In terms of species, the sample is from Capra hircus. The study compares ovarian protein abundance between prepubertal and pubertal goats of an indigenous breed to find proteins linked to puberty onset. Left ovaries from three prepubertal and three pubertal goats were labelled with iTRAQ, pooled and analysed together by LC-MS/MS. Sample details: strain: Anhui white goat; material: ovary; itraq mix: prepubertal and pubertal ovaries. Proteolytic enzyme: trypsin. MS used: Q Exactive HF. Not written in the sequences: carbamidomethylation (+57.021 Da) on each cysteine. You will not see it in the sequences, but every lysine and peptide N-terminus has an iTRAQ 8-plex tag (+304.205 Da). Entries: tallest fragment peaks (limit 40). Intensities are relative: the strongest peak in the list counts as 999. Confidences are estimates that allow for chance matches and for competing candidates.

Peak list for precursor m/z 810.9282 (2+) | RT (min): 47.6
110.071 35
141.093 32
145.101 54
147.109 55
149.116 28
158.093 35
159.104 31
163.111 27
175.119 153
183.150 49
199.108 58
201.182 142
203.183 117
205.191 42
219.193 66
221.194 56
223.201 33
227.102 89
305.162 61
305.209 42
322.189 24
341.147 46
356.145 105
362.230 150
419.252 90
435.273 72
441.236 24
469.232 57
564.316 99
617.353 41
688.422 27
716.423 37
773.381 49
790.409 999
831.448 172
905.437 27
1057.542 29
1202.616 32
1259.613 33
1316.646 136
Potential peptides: {"GGPTVDPEELFR": 0.99}
Mods: only the fixed ones; Calculated monoisotopic mass: 1619.8462 Da; Matched intensity: 70%; Bond coverage: 9 of 11; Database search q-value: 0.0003; Observed mass: 1619.842 Da; Residues whose order the peaks leave open: P3-T4, P7-E8
Assignments: 790.409 = y6, 831.448 = b6, 175.119 = y1, 362.230 = b1, 356.145 = PEE internal, 564.316 = y4, 419.252 = b2, 227.102 = PE internal, 435.273 = y3, 305.162 = y2-NH3, 199.108 = PT internal, 469.232 = PEEL internal, 773.381 = y6-NH3, 617.353 = b4, 716.423 = b5, 158.093 = y1-NH3, 1259.613 = y11, 1202.616 = y10, 1057.542 = b8, 905.437 = y7, 322.189 = y2